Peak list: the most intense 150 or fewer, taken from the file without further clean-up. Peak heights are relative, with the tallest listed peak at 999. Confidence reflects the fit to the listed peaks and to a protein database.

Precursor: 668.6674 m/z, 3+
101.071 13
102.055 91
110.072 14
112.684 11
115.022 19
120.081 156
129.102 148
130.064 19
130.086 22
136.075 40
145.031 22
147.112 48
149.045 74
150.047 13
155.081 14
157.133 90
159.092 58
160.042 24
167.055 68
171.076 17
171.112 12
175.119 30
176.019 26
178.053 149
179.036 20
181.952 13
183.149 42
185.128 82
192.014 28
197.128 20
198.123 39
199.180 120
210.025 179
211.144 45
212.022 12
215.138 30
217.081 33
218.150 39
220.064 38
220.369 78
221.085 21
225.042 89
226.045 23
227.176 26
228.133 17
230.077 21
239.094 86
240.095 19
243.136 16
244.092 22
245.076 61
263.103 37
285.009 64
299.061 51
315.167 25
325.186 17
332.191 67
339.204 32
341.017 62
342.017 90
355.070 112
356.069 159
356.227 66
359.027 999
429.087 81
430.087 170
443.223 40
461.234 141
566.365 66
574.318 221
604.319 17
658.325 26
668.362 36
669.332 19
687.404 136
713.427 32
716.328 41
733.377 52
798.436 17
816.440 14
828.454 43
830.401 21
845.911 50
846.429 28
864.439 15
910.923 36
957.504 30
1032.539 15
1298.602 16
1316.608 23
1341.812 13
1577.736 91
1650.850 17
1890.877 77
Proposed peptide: LAELFDEAERPEPGQFR
Reliability: 99%
PTMs: none; Precursor error: +2.7 ppm; Share of listed intensity explained: 18%; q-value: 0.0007; Order not fixed by the main ion series: E7-R10, P11-E12, P13-F16
Explained peaks:
ion	m/z
y1	175.119
y5	604.319
y7	830.401
y11^2	658.325
y13	1577.736
y14^2	845.911
y16	1890.877
b2	185.128
b5	574.318
y6-17	716.328
y11-17	1298.602
a2	157.133
imm(Q)	101.071
imm(E)	102.055
imm(F)	120.081

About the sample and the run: The digesting enzyme was trypsin. MS instrument: Orbitrap Fusion. These are deconvoluted peaks, so an ion of higher charge, the precursor included, can appear at its 1+ m/z.